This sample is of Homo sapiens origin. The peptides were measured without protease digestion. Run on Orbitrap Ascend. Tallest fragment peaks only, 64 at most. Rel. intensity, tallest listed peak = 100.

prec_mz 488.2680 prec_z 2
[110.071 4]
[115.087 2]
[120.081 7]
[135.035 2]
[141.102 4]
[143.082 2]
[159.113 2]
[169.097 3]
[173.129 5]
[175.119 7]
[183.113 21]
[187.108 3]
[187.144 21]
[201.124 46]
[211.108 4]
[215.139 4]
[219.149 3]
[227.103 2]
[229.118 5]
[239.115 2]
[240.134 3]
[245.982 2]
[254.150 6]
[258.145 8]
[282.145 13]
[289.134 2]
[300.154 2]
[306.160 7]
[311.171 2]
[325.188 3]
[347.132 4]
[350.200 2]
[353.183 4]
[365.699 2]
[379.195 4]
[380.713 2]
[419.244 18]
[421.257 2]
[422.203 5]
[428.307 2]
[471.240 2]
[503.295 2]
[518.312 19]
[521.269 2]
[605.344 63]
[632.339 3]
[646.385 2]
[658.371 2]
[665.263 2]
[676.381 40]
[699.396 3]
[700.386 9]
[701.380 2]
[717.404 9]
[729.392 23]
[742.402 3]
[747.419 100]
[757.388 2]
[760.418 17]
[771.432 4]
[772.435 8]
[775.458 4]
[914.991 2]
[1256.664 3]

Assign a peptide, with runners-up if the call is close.
EVAASVIMR - high

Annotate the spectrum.
115.09 = internal AA-28; 143.08 = internal AA; 159.11 = internal SV-28; 169.10 = internal SV-18; 175.12 = y1; 187.11 = internal SV; 201.12 = a2; 211.11 = b2-18; 229.12 = b2; 240.13 = internal ASV-18; 258.15 = internal ASV; 282.15 = b3-18; 289.13 = y2-17; 300.15 = b3; 306.16 = y2; 353.18 = b4-18; 365.70 = y7-17(2+); 419.24 = y3; 518.31 = y4; 605.34 = y5; 658.37 = y6-18; 676.38 = y6; 747.42 = y7

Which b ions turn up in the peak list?
b2 and b3.